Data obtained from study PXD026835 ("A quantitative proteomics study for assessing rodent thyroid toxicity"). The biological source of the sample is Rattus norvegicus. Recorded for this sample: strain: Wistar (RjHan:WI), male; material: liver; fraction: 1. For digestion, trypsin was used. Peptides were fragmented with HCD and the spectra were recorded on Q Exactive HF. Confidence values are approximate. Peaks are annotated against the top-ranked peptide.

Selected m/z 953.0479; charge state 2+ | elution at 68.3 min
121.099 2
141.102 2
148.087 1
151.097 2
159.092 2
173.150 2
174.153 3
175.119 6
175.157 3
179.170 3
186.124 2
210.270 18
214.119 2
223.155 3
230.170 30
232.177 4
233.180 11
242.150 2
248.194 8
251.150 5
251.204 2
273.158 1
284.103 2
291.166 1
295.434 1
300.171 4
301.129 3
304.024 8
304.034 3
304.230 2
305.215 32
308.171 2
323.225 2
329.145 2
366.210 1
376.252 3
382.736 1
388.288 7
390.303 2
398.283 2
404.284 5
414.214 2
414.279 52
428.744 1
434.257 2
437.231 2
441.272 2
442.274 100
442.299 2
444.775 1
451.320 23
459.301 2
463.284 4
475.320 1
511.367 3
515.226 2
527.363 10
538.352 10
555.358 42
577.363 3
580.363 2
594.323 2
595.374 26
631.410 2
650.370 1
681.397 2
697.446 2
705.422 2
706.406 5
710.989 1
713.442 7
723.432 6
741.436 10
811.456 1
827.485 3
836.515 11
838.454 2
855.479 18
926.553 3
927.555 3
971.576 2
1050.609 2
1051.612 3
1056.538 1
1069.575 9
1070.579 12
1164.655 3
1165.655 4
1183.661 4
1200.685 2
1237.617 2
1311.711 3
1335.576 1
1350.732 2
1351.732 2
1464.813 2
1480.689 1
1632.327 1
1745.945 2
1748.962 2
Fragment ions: 159.092: W immonium; 186.124: int NV-CO; 214.119: int NV; 242.150: int LQ; 300.171: int LW; 301.129: int WN; 305.215: whole tag; 329.145: int NVD; 414.214: int LWN; 414.279: a1; 442.274: b1; 451.320: y1; 515.226: int WNVD; 527.363: a2; 538.352: y2; 555.358: b2; 577.363: y3-H2O; 595.374: y3; 705.422: y4-H2O; 706.406: y4-NH3; 713.442: a3; 723.432: y4; 741.436: b3; 827.485: a4; 836.515: y5; 838.454: b4-NH3; 855.479: b4; 1050.609: y7; 1051.612: y7+i; 1069.575: b6; 1164.655: y8; 1350.732: y9; 1351.732: y9+i
Match: (+304.21)-HLWNVDLQGSK(+304.21)
Assignment confidence: 99%
Mods: a TMTpro tag on the N-terminus and a TMTpro tag on K11
Formula: C74[13C]14H139N19[15N]4O23
Bond coverage: 9 of 10
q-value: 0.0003
Order not fixed by the main ion series: V5-D6